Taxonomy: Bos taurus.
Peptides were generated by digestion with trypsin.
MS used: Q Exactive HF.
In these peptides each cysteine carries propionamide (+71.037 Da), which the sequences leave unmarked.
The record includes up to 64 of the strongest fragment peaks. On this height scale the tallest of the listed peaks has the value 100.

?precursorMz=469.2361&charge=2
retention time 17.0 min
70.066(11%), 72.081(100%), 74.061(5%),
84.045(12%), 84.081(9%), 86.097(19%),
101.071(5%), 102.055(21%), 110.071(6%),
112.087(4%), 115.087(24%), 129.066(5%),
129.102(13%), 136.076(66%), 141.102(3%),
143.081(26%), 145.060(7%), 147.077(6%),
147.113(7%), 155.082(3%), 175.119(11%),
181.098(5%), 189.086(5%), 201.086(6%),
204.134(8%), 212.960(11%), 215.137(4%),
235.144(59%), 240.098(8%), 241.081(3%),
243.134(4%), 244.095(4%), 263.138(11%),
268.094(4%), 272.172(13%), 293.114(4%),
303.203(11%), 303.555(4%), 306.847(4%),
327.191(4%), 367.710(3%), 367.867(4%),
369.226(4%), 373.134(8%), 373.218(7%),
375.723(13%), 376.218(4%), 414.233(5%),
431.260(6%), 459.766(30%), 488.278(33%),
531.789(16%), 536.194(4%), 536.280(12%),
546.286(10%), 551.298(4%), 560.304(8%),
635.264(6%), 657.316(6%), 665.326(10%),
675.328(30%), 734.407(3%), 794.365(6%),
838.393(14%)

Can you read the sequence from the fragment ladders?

The precursor at m/z 469.2361 with charge 2+ has a neutral mass of 936.458 Da.

From a start of water plus a proton (19.018), the y ions read from the C-terminal end:
y1 147.113: +128.095 = K
y2 204.134: +57.021 = G
y3 303.203: +99.069 = V
y4 431.260: +128.057 = Q
y5 546.286: +115.026 = D
y6 675.328: +129.042 = E
y7 838.393: +163.065 = Y
Intact peptide (MH+) less the final y ion: 99.07 = V

Beginning at a proton (1.007), read the b ions from the N-terminus:
b2 263.138: +262.131 = possibly V + Y (order not shown)
b 635.264: +372.126 = a stretch of undetermined residues
The last b ion falls 284.19 short of MH+ minus water, which corresponds to possibly K + R (order not shown)

Spectrum assigned to VYEDQVGK (calc. 936.455 Da).

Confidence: 0.99
Peak identities: [(72.081, "immonium V"), (136.076, "immonium Y"), (235.144, "a2"), (675.328, "y6"), (102.055, "immonium E"), (838.393, "y7"), (129.102, "y1-H2O"), (84.045, "immonium E-H2O"), (263.138, "b2"), (303.203, "y3"), (546.286, "y5"), (84.081, "immonium K-NH3"), (204.134, "y2"), (373.134, "EDQ internal"), (147.113, "y1"), (657.316, "y6-H2O"), (431.260, "y4"), (635.264, "b5"), (101.071, "immonium Q"), (414.233, "y4-NH3"), (293.114, "YE internal"), (536.194, "YEDQ internal")]